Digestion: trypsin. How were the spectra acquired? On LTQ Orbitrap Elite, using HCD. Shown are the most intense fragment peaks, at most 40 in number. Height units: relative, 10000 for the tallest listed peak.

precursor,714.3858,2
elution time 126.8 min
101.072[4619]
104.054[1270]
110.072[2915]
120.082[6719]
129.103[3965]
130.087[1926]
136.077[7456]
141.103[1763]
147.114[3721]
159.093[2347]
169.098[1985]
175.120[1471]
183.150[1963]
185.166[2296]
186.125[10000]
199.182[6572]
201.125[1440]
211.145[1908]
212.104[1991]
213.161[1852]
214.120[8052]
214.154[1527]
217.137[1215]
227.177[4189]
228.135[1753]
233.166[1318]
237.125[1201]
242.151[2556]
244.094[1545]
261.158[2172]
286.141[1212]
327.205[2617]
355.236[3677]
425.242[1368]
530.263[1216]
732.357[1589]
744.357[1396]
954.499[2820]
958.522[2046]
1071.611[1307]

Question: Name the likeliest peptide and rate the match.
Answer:
  NVIFPIVDYYGK | 0.99

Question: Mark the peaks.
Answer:
ion	m/z
y(1)	147.114
y(4)	530.263
y(6)	744.357
y(8)	954.499
b(2)	214.120
b(3)	327.205
y(1)-H2O	129.103
y(1)-NH3	130.087
a(2)	186.125
int PI-CO	183.150
int VI-CO	185.166
int PI	211.145
int VI	213.161
int PIVD	425.242
imm. F	120.082
imm. Y	136.077

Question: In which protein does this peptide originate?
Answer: Sec39 domain-containing protein (CAALFM_CR07350WA, A0A1D8PTH2), residues 250 to 261.

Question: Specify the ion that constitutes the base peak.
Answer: The m/z 186.125 peak is a(2), meaning the first 2 residues (NV), charge 1+, minus CO.

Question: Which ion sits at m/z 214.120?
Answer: m/z 214.120 is b(2): the first 2 residues (NV), charge 1+.

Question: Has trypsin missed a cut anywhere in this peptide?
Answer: No.